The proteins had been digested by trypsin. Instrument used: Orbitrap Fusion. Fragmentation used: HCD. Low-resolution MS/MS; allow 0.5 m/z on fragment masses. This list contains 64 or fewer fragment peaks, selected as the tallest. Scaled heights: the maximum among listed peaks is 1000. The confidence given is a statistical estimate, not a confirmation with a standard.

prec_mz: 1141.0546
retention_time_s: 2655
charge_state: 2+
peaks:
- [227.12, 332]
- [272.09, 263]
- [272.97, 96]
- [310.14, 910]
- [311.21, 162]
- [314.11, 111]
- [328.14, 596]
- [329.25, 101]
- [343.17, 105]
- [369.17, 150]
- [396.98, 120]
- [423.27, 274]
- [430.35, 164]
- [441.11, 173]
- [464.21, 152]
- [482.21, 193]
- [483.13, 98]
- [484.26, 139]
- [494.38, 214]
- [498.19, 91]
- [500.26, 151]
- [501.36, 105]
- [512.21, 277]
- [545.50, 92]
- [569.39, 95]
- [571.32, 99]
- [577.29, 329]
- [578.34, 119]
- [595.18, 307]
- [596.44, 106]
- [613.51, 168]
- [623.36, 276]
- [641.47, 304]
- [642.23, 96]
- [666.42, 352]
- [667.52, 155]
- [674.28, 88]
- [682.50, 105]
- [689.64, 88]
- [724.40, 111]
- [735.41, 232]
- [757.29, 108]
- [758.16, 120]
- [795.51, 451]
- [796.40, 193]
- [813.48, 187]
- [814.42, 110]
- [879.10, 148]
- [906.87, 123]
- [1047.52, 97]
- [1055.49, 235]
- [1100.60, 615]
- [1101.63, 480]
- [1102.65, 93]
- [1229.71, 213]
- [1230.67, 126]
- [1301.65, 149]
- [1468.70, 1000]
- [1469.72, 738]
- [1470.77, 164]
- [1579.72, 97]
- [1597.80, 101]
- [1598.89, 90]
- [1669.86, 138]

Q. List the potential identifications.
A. TAPETIAEPAAEPANETSASAPR, probability 0.99

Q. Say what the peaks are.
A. 272.09 is y(2) | 343.17 is y(3) | 430.35 is y(4) | 689.64 is y(7) | 1100.60 is y(11) | 1229.71 is y(12) | 1468.70 is y(15) | 1597.80 is y(16) | 500.26 is b(5) | 613.51 is b(6) | 813.48 is b(8) | 484.26 is y(5)-NH3 | 571.32 is y(6)-NH3 | 1579.72 is y(16)-H2O | 482.21 is b(5)-H2O | 595.18 is b(6)-H2O | 666.42 is b(7)-H2O | 795.51 is b(8)-H2O | 667.52 is b(7)-H2O isotope | 796.40 is b(8)-H2O isotope | 814.42 is b(8) isotope | 1101.63 is y(11) isotope | 1230.67 is y(12) isotope | 1469.72 is y(15) isotope | 1598.89 is y(16) isotope

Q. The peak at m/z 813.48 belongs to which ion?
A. Ion: b(8). m/z: 813.48. Corresponds to the first 8 residues (TAPETIAE), charge 1+.